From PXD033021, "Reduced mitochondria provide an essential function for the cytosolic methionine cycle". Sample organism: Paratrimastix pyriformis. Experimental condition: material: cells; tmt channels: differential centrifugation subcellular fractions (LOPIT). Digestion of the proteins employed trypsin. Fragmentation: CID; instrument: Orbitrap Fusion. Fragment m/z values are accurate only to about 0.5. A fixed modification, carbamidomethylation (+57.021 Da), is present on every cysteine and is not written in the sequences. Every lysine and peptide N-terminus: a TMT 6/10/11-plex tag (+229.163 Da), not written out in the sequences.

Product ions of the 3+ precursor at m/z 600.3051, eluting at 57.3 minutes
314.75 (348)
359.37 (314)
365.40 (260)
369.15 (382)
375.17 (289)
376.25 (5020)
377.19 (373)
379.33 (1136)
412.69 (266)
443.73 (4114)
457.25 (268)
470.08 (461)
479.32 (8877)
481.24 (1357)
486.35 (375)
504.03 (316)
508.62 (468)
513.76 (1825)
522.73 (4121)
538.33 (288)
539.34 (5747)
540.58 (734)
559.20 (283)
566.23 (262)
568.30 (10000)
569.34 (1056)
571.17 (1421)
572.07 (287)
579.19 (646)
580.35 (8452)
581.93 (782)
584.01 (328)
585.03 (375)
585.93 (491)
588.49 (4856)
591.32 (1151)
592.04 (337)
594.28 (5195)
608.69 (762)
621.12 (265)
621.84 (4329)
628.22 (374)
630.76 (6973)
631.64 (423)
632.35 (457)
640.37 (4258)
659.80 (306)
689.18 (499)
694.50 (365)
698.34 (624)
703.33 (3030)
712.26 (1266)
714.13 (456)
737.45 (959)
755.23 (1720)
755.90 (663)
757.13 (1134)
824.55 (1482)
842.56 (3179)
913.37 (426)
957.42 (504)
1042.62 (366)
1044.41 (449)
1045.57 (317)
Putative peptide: NHFEEASDTYK, confident, 99%
Elemental formula: C74[13C]8H121N17[15N]2O26
Precursor mass error: -0.3 ppm
Matched intensity: 70%
Cleavages seen: 9 of 10
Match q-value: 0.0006
Protein: Intraflagellar transport protein 56 (PAPYR_3056, A0ABQ8URU3)
Position in protein: 173-183
Species: Paratrimastix pyriformis
Neutral mass: 1797.893 Da
Order not fixed by the main ion series: N1-H2
Peak assignments: 376.25 [y(1)], 377.19 [y(1) 13C], 379.33 [b(4)++], 443.73 [b(5)++], 457.25 [y(6)++], 479.32 [b(6)++], 481.24 [b(2)], 513.76 [b(7)-H2O++], 522.73 [b(7)++], 539.34 [y(2)], 571.17 [b(8)-H2O++], 580.35 [b(8)++], 594.28 [prec-H2O+++], 621.84 [b(9)-H2O++], 628.22 [b(3)], 630.76 [b(9)++], 640.37 [y(3)], 659.80 [y(9)++], 703.33 [b(10)-H2O++], 712.26 [b(10)++], 737.45 [y(4)-H2O], 755.23 [y(4)], 842.56 [y(5)], 913.37 [y(6)], 957.42 [b(6)], 1042.62 [y(7)], 1044.41 [b(7)], 1045.57 [b(7) 13C]